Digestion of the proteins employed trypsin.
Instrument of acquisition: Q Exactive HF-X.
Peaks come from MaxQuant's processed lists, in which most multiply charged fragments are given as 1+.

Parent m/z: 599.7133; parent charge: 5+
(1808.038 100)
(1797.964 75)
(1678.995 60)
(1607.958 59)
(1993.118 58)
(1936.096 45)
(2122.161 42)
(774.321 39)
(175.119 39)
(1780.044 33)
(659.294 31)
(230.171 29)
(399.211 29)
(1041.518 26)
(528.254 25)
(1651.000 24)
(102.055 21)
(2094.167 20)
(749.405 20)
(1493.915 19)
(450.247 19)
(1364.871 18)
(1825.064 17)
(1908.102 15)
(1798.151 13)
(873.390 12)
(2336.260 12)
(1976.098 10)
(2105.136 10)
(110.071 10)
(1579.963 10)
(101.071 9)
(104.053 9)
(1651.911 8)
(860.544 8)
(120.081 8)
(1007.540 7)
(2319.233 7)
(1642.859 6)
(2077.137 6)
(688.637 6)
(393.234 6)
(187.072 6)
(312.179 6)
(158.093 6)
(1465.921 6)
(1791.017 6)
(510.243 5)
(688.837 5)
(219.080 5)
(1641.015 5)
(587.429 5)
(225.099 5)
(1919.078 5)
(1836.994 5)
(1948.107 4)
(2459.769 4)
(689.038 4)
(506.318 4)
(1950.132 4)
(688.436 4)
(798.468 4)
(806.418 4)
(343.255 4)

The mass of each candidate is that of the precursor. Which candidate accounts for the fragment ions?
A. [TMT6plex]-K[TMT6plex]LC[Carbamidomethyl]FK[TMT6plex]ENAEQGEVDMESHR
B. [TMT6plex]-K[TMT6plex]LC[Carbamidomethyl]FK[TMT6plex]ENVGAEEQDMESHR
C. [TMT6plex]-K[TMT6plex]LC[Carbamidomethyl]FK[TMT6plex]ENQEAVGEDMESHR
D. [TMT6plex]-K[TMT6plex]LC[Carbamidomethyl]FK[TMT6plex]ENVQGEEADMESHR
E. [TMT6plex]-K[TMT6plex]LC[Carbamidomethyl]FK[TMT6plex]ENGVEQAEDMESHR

(A)

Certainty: 99%
Explained peaks: 101.071 -> imm(Q) | 102.055 -> imm(E) | 104.053 -> imm(M) | 110.071 -> imm(H) | 120.081 -> imm(F) | 158.093 -> y(1)-NH3 | 175.119 -> y(1) | 187.072 -> internal GE | 225.099 -> internal SH | 230.171 -> tag ion | 312.179 -> y(2) | 399.211 -> y(3) | 510.243 -> y(4)-H2O | 528.254 -> y(4) | 587.429 -> b(1) | 659.294 -> y(5) | 774.321 -> y(6) | 860.544 -> b(3) | 873.390 -> y(7) | 1364.871 -> b(5) | 1465.921 -> a(6) | 1493.915 -> b(6) | 1579.963 -> a(7) | 1607.958 -> b(7) | 1651.000 -> a(8) | 1678.995 -> b(8) | 1780.044 -> a(9) | 1791.017 -> b(9)-NH3 | 1808.038 -> b(9) | 1908.102 -> a(10) | 1919.078 -> b(10)-NH3 | 1936.096 -> b(10) | 1976.098 -> b(11)-NH3 | 1993.118 -> b(11) | 2094.167 -> a(12) | 2105.136 -> b(12)-NH3 | 2122.161 -> b(12) | 2319.233 -> b(14)-NH3 | 2336.260 -> b(14)